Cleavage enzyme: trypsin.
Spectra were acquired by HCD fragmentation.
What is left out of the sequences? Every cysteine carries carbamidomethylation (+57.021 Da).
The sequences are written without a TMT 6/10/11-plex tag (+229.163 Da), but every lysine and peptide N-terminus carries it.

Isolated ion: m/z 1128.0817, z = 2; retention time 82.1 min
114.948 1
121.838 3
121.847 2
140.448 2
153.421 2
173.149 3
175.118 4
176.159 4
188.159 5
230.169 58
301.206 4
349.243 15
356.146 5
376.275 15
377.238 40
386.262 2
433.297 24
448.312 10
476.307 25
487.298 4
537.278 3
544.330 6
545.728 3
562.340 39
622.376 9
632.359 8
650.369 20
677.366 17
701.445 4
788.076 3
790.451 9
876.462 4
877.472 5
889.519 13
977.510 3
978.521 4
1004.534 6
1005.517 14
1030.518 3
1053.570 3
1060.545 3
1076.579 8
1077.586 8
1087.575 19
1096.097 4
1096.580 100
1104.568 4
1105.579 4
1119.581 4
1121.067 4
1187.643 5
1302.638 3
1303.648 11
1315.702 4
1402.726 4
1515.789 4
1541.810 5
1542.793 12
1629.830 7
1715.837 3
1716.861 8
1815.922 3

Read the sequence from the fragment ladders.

Given a precursor m/z of 1128.0817 and a charge of 2+, the neutral mass equals 2254.149 Da.

For the y series, read from the C-terminus and start from water plus a proton (19.018):
y1 376.275: +357.257 = K(+229.16)
y2 433.297: +57.022 = G
y3 562.340: +129.043 = E
y4 677.366: +115.026 = D
y5 790.451: +113.085 = L/I
y6 889.519: +99.068 = V
What is left from the last y ion to MH+: 1365.64 = an unresolved gap

b series, read from the N-terminus, beginning at a proton (1.007):
b1 377.238: +376.231 = F with the terminal +229.16
b2 476.307: +99.069 = V
b4 650.369: +174.062 = a gap consistent with S + S
b6 876.462: +226.093 = a gap consistent with E + P
b7 1005.517: +129.055 = E
b8 1104.568: +99.051 = V

Between the cleavages of b 1104.568 and y 889.519, by the precursor mass: 262.08 = a gap consistent with D + F, or D + M(+15.99), or M + M

The steps fix FV[gap 174.062][gap 226.093]EV[gap 262.08]VLDEGK, where a mass stands for residues that they leave open. L = Leu or Ile.

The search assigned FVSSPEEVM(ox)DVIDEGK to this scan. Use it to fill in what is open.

174.062 = SS (calculated 174.064)
226.093 = PE (calculated 226.095)
262.08 = M(ox)D (calculated 262.062)
Its calculated mass is 2254.144 Da, and the precursor gives 2254.149.

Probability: 0.99
Marked peaks: 230.169 = whole tag | 377.238 = b1 | 562.340 = y3 | 476.307 = b2 | 433.297 = y2 | 650.369 = b4 | 1087.575 = y8-CH4SO | 677.366 = y4 | 376.275 = y1 | 349.243 = a1 | 1005.517 = b7 | 889.519 = y6 | 448.312 = a2 | 622.376 = a4 | 790.451 = y5 | 1077.586 = a8 isotope | 1076.579 = a8 | 632.359 = b4-H2O | 544.330 = y3-H2O | 356.146 = int. PEE | 1105.579 = b8 isotope | 1104.568 = b8 | 978.521 = a7 isotope | 876.462 = b6 | 977.510 = a7 | 1302.638 = b10-CH4SO